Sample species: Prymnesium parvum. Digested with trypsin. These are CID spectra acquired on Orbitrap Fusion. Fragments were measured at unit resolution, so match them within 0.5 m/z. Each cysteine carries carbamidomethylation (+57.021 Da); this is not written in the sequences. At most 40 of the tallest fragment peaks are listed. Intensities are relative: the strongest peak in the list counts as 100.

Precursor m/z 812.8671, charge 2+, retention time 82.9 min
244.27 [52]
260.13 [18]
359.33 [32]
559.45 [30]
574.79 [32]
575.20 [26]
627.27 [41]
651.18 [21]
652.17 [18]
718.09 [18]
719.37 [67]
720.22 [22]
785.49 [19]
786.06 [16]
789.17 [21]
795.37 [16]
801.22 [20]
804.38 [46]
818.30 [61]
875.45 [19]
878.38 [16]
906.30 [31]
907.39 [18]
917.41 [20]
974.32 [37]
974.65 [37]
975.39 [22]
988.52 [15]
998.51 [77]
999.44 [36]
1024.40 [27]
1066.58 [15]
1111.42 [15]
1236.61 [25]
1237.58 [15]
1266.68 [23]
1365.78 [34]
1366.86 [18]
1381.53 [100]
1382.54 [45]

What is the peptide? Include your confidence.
{"VCEDFGVVCSIDPK": "very high, 99%"}

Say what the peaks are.
- y2, 244.27
- b2, 260.13
- y3, 359.33
- y5, 559.45
- b5, 651.18
- y6, 719.37
- y6 13C, 720.22
- b7-H2O, 789.17
- y7, 818.30
- a8, 878.38
- b8, 906.30
- b8 13C, 907.39
- y8, 917.41
- y9, 974.65
- b9, 1066.58
- y11, 1236.61
- y11 13C, 1237.58
- b11, 1266.68
- y12, 1365.78
- y12 13C, 1366.86
- b12, 1381.53
- b12 13C, 1382.54

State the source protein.
Glutamine synthetase (AB1Y20_018970, A0AB34JR10), residues 253 to 266.

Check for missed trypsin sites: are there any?
Missed cleavages: none.

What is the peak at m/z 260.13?
You are looking at b2 at m/z 260.13, which corresponds to the first 2 residues (VC), charge 1+.

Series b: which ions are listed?
b2, b5, b8, b9, b11 and b12.